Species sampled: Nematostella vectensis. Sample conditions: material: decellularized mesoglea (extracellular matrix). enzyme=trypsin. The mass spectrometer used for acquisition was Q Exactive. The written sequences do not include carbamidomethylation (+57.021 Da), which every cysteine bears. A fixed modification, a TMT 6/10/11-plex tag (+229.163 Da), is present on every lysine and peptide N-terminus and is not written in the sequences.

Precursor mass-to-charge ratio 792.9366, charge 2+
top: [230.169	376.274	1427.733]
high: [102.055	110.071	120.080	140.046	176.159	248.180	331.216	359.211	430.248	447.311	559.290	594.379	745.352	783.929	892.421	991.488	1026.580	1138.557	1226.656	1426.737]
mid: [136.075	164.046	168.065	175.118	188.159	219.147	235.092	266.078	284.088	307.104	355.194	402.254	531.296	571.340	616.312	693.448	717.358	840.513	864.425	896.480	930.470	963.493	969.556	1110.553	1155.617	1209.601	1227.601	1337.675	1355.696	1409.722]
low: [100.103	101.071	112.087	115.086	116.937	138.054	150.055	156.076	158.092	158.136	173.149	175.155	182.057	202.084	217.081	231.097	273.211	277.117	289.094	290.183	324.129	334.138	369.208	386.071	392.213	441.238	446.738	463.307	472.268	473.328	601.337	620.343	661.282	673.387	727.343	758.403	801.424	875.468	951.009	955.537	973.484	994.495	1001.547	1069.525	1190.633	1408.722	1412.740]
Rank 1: EAEGEFVFAK (confidence 99%)
PTMs: only the fixed ones; Molecular formula: C68[13C]8H115N13[15N]2O21; Mass error: -0.9 ppm; Matched intensity: 61%; Cleavages seen: 9 of 9; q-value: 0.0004; Organism: Nematostella vectensis; Precursor neutral mass: 1583.859 Da
Peak annotations: y(1) (376.274); y(2) (447.311); y(3) (594.379); y(4) (693.448); y(5) (840.513); y(6) (969.556); y(7) (1026.580); y(8) (1155.617); y(9) (1226.656); b(1) (359.211); b(2) (430.248); b(3) (559.290); b(4) (616.312); b(5) (745.352); b(6) (892.421); b(7) (991.488); b(8) (1138.557); b(9) (1209.601); b(5)-H2O (727.343); b(7)-H2O (973.484); a(1) (331.216); a(2) (402.254); a(3) (531.296); a(5) (717.358); a(6) (864.425); a(7) (963.493); precursor-H2O++ (783.929); int. EF (277.117); int. GEF (334.138); imm(E) (102.055); imm(F) (120.080); tag ion (230.169)